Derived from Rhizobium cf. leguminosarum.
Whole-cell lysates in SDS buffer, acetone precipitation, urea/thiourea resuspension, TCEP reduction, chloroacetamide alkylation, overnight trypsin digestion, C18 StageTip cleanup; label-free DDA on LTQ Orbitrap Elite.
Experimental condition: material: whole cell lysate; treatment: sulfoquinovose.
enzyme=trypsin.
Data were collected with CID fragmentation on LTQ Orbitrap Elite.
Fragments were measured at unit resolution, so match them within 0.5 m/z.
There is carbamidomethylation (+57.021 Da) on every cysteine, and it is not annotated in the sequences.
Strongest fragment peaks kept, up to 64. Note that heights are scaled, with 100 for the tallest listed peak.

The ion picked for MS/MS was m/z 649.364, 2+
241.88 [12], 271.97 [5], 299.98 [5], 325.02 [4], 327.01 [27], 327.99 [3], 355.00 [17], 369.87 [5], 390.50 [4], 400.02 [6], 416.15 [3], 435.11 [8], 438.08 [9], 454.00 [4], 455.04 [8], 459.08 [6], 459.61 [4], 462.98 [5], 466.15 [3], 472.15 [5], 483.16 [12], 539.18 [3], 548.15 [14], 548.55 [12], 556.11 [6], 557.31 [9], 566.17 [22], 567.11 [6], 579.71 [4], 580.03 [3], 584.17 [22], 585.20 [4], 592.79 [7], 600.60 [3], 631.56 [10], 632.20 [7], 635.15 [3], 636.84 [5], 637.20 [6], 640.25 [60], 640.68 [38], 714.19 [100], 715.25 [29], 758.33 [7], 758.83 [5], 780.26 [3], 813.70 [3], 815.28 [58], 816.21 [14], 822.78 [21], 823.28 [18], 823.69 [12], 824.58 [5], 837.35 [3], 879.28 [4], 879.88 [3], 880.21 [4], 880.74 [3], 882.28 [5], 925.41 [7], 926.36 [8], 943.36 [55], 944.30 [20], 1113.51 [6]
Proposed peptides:
1. LAGIQTPGGSGALR (0.99)
Modified residues: none | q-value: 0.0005 | From protein: Aspartate/tyrosine/aromatic aminotransferase (HLI17_02775, A0A7Y2W3J8) | Observed mass: 1296.713 Da | Order not fixed by the main ion series: P7-S10, G11-R14
Fragment assignments:
714.19: y8
640.25: parent-H2O++
815.28: y9
943.36: y10
715.25: y8 isotope
327.01: a4
584.17: b6
566.17: b6-H2O
944.30: y10 isotope
355.00: b4
816.21: y9 isotope
548.15: y12-H2O++
483.16: b5
241.88: b3
557.31: y12++
926.36: y10-NH3
592.79: y13++
925.41: y10-H2O
556.11: a6
1113.51: y12
882.28: b10
472.15: y10++
585.20: b6 isotope
416.15: y4
466.15: b5-NH3